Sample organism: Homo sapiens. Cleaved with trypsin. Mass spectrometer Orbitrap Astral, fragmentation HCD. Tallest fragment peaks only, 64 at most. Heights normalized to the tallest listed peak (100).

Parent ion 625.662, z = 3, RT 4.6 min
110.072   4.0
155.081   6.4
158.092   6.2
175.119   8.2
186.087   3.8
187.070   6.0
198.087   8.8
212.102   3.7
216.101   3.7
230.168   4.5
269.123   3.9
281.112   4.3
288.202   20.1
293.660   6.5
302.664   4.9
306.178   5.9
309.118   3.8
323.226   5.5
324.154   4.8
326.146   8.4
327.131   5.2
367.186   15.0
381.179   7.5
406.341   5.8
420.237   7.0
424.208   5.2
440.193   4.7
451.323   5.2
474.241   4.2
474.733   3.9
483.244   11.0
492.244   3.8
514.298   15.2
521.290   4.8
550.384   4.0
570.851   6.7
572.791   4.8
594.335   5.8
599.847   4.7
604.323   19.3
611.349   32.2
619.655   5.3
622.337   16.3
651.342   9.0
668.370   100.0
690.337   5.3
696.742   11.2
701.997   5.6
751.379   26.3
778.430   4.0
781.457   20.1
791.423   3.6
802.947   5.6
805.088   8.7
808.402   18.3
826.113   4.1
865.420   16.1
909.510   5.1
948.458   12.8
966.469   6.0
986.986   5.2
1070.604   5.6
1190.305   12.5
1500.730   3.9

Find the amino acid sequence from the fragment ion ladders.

In neutral form, the 3+ precursor at m/z 625.662 has a mass of 1873.964 Da.

y series from the C-terminal end, starting value H2O + H+ (19.018):
y1 175.119: +156.101 = R
y2 288.202: +113.083 = L/I
y4 514.298: +226.096 = tentatively E + P, order unknown
y5 611.349: +97.051 = P
y6 668.370: +57.021 = G
y7 781.457: +113.087 = L/I
y8 909.510: +128.053 = Q
MH+ exceeds the last y ion by 965.46, corresponding to a gap (residues unknown)

The b-ion series, read from the N-terminus, with a start of 1.007 (one proton):
b1 420.237: +419.230 = D with the terminal +304.21
b2 521.290: +101.053 = T
b3 622.337: +101.047 = T
b4 751.379: +129.042 = E
b5 808.402: +57.023 = G
b6 865.420: +57.018 = G
b7 966.469: +101.049 = T

What the steps support is [+304.2071]-DTTEGGTQLGP{226.096}LR; they leave the rest open. Each L may be isoleucine.

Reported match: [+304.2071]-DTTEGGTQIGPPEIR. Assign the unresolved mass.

226.096: PE, 226.095 by calculation
Peptide mass: 1873.971 Da (calculated).

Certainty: 99%
Ion assignments: y1 = 175.119, y2 = 288.202, y4 = 514.298, y5 = 611.349, y5^2 = 306.178, y6 = 668.370, y7 = 781.457, y8 = 909.510, b1 = 420.237, b2 = 521.290, b3 = 622.337, b4 = 751.379, b5 = 808.402, b6 = 865.420, b7 = 966.469, y1-NH3 = 158.092, y6-NH3 = 651.342, b3-H2O = 604.323, b7-H2O = 948.458, a3 = 594.335, precursor-H2O^3 = 619.655, int GP = 155.081, int EG = 187.070, int PPE = 324.154, int GPPE = 381.179